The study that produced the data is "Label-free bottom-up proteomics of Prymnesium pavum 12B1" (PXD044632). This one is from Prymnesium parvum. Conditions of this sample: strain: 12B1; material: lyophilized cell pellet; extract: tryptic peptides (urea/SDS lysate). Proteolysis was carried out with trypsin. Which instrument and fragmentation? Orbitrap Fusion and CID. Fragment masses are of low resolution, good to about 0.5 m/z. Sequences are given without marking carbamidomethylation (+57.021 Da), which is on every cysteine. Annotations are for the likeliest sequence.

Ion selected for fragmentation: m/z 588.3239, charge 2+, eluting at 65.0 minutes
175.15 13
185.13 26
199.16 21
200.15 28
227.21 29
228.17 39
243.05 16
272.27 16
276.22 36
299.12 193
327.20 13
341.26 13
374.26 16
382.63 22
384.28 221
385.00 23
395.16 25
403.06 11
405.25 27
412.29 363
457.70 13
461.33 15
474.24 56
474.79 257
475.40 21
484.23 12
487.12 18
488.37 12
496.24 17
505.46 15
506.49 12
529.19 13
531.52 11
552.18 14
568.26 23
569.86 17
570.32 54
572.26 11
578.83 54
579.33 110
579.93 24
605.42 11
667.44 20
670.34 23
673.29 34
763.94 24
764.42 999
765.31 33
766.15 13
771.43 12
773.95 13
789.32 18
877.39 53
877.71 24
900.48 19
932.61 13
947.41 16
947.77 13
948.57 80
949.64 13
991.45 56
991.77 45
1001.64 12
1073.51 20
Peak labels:
185.13 → b2
276.22 → y2
299.12 → b3
382.63 → y6^2
384.28 → a4
395.16 → b4-NH3
405.25 → y3
412.29 → b4
568.26 → y4
579.33 → p-H2O^2
764.42 → y6
765.31 → y6+i
877.39 → y7
991.45 → y8
Peptide call: LANLPVYETR
Est. probability: 99%
Mods: none; Chemical formula: C53H86N14O16; Theoretical neutral mass: 1174.6346 Da; Precursor error: -1.2 ppm; Share of listed intensity explained: 63%; Bonds covered: 6 of 9; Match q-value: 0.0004; Source protein: RNA helicase (AB1Y20_012713, A0AB34IM75); Organism: Prymnesium parvum; Observed mass: 1174.633 Da; Residues the ladder does not order: L1-A2, P5-V6, T9-R10